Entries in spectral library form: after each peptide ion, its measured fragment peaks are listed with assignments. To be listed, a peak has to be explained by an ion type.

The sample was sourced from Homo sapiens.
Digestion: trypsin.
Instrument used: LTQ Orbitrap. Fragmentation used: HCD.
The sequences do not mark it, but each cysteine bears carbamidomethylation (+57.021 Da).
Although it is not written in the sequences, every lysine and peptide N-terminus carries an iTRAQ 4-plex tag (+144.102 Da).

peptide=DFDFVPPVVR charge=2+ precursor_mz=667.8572
112.087 <1.94> "imm R-17", 120.081 <8.90> "imm F", 145.108 <5.51> "whole tag", 158.092 <2.93> "y1-17", 169.133 <3.56> "internal VP-28", 175.119 <5.40> "y1",
195.112 <2.20> "internal PP", 197.128 <2.60> "internal VP", 260.135 <17.64> "b1", 274.187 <1.83> "y2", 294.181 <5.45> "internal VPP", 379.209 <3.74> "a2",
393.250 <8.81> "internal VPPV", 407.204 <7.32> "b2", 453.282 <3.22> "y4-17", 470.309 <10.10> "y4", 504.220 <2.67> "b3-18", 522.231 <100.00> "b3",
550.335 <13.62> "y5-17", 567.361 <87.89> "y5", 740.375 <4.18> "a5", 768.367 <13.98> "b5", 813.499 <24.79> "y7", 928.527 <2.54> "y8",
1075.598 <2.32> "y9"
Match confidence: 90%

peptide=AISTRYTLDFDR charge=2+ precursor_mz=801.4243
112.087 <8.92> "imm R-17", 120.081 <17.18> "imm F", 136.076 <8.83> "imm Y", 145.108 <16.17> "whole tag", 157.108 <3.59> "y1-18", 158.092 <15.87> "y1-17",
175.119 <44.48> "y1", 188.149 <5.92> "a1", 216.144 <8.80> "b1", 273.118 <3.84> "y2-17", 329.229 <6.59> "b2", 388.266 <6.71> "a3",
398.249 <6.60> "b3-18", 419.203 <7.35> "y3-18", 420.187 <3.80> "y3-17", 437.213 <100.00> "y3", 499.296 <2.85> "b4-18", 552.241 <3.91> "y4",
583.320 <6.56> "b9^2", 656.385 <5.36> "b5-17", 665.326 <2.89> "y5", 673.408 <6.09> "b5", 714.362 <11.52> "b11^2", 766.375 <5.18> "y6",
792.419 <6.13> "p-18^2", 792.912 <22.62> "p-17^2"
Match confidence: 99%

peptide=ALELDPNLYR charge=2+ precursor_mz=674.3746
112.087 <1.64> "imm R-17", 136.076 <5.09> "imm Y", 145.108 <2.50> "whole tag", 158.092 <2.00> "y1-17", 175.119 <3.32> "y1", 212.103 <4.64> "internal PN",
216.150 <7.13> "b1", 325.187 <2.27> "internal PNL", 329.233 <4.28> "b2", 338.182 <2.12> "y2", 430.281 <4.61> "a3", 451.266 <1.45> "y3",
458.275 <26.86> "b3", 543.366 <1.04> "a4", 548.282 <1.61> "y4-17", 571.359 <5.36> "b4", 645.333 <5.08> "y5-17", 662.361 <100.00> "y5",
665.865 <1.03> "p-17^2", 668.377 <1.34> "b5-18", 686.386 <31.88> "b5", 777.389 <2.81> "y6", 890.470 <2.28> "y7"
Match confidence: 99%